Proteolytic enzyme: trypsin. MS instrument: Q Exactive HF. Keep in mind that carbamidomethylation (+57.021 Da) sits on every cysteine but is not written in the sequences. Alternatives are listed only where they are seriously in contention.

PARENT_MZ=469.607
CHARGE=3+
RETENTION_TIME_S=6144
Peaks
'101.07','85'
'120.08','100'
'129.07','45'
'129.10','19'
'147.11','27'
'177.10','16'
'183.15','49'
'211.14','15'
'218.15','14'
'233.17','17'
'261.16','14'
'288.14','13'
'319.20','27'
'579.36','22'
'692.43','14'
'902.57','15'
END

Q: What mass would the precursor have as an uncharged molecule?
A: From (m/z − 1.00728) × 3 we get 1405.799 Da.

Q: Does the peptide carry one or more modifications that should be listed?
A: No reportable modification.

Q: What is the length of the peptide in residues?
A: It has 14 residues.

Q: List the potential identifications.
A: GAGFTAPILFLTAK (99%)

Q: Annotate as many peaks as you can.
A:
m/z 101.07: a2
m/z 120.08: immonium F
m/z 129.07: b2
m/z 129.10: y1-H2O
m/z 147.11: y1
m/z 183.15: internal-PI-CO
m/z 211.14: internal-PI
m/z 218.15: y2
m/z 233.17: internal-LF-CO
m/z 261.16: internal-LF
m/z 319.20: y3
m/z 579.36: y5
m/z 692.43: y6
m/z 902.57: y8

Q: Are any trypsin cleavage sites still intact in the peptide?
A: None present.